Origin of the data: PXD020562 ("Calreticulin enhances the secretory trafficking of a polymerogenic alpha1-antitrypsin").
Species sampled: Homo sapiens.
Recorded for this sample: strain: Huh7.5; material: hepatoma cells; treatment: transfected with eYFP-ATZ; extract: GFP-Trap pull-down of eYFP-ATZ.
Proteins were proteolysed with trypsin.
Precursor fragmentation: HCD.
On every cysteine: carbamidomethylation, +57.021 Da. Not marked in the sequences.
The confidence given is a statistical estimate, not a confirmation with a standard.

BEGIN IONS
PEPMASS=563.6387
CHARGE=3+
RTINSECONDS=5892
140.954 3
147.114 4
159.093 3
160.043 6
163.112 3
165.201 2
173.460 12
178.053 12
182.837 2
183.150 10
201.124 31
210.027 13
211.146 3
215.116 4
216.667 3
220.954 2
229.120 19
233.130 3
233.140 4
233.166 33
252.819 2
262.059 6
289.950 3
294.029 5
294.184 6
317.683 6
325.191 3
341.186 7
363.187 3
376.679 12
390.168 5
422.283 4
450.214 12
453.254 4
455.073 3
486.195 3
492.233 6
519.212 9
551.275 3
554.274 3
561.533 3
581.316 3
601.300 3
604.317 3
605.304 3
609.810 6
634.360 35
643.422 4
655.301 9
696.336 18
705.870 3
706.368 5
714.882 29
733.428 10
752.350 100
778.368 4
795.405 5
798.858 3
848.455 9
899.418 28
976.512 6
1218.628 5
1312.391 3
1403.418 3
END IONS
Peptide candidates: {"LFPLNQQDVPDKFK": 0.99}
Modified residues: none; Elemental formula: C79H121N19O22; Monoisotopic mass: 1687.8934 Da; Precursor mass error: +0.5 ppm; Intensity explained: 34%; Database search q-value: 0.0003; Source protein: Translation initiation factor eIF2B subunit alpha (EIF2B1, Q14232); Protein's organism: Homo sapiens; Observed mass: 1687.894 Da
Fragment assignments: 147.114 -> y_1 | 233.166 -> a_2 | 294.184 -> y_2 | 317.683 -> y_5++ | 325.191 -> internal PLN | 341.186 -> internal PDK | 422.283 -> y_3 | 486.195 -> internal NQQD | 601.300 -> y_10-NH3++ | 609.810 -> y_10++ | 634.360 -> y_5 | 696.336 -> internal PLNQQD | 705.870 -> y_12-H2O++ | 706.368 -> y_12-NH3++ | 714.882 -> y_12++ | 733.428 -> y_6 | 848.455 -> y_7 | 976.512 -> y_8 | 1218.628 -> y_10
Probable second peptide in the scan: DLFPYEESK, 2+, precursor 564.27. Ions: 229.120 -> b_2 | 363.187 -> y_3 | 492.233 -> y_4 | 655.301 -> y_5 | 752.350 -> y_6 | 899.418 -> y_7